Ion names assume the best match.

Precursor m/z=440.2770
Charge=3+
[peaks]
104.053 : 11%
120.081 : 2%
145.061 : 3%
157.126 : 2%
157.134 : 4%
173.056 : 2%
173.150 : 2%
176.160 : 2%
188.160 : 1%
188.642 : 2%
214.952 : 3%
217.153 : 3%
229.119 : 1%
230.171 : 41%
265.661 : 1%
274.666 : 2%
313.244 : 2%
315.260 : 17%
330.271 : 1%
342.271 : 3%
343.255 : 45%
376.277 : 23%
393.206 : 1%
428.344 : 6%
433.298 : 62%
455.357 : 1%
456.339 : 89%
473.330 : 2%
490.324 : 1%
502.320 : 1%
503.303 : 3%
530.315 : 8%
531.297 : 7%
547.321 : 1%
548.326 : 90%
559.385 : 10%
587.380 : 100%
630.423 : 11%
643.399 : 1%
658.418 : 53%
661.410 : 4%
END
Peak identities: 376.277: y1 +K[TMT6plex], 188.642: y1²⁺, 433.298: y2 +G, 217.153: y2²⁺, 548.326: y3 +N[Deamidated], 274.666: y3²⁺, 661.410: y4 +I, 343.255: b1 +[TMT6plex]-I, 456.339: b2 +L, 587.380: b3 +M, 658.418: b4 +A, 530.315: y3-H2O, 531.297: y3-NH3, 643.399: y4-H2O, 315.260: a1, 428.344: a2, 559.385: a3, 630.423: a4, 145.061: internal N[Deamidated]G-CO, 173.056: internal N[Deamidated]G, 229.119: internal IN[Deamidated], 104.053: imm(M), 230.171: tag ion
Candidate: [TMT6plex]-ILMAIN[Deamidated]GK[TMT6plex]
Match probability: 0.99
Modified residues: a TMT 6/10/11-plex tag on the N-terminus, deamidation on N6 and a TMT 6/10/11-plex tag on K8
Chemical formula: C54[13C]8H109N11[15N]2O15S
Calculated monoisotopic mass: 1317.8096 Da
Error: -0.3 ppm
Share of listed intensity explained: 95%
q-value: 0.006
Protein: Membrane-associated progesterone receptor component 1 (PGRMC1, O00264)
Residues: 89-96
Protein's organism: Homo sapiens
Stretches of unproven order: none

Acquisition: Species: Homo sapiens. Conditions of this sample: strain: iPSC line with NKX2-1 GFP and SFTPC tdTomato reporters; material: iPSC-derived alveolar epithelial type 2 cells; genotype: doxycycline-inducible KRAS G12D in AAVS1; extract: whole proteome; tmt mix: doxycycline vs vehicle. Enzymatic digestion was performed using trypsin. The instrument used was Q Exactive HF-X. Fragment m/z values are singly charged equivalents where a charge could be assigned, and as recorded otherwise.